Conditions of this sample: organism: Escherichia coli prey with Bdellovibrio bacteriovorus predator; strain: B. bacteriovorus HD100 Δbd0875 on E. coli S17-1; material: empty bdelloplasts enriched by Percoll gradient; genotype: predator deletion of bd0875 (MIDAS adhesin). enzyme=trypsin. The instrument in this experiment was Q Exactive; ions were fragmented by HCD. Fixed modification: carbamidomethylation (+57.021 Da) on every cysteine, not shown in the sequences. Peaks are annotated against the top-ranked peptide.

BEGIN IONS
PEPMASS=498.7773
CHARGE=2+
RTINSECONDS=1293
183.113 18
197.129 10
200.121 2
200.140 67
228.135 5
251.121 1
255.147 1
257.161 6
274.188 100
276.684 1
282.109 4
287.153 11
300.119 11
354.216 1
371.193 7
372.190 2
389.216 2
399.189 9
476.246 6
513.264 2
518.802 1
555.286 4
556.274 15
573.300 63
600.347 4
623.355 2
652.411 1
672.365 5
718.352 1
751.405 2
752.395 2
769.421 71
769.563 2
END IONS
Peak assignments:
197.13  int. PV
200.14  a2
228.14  b2
257.16  y2-NH3
274.19  y2
282.11  int. PSD-H2O
287.15  y5++
300.12  int. PSD
372.19  y3-NH3
389.22  y3
399.19  int. VPSD
476.25  y4
555.29  y5-H2O
556.27  y5-NH3
573.30  y5
672.37  y6
751.41  y7-H2O
752.40  y7-NH3
769.42  y7
Putative peptide: NIPVPSDVR
Reliability: confident, 99%
Theoretical neutral mass: 995.5400 Da
Precursor mass error: +0.1 ppm
Explained intensity: 90%
Bonds covered: 6 of 8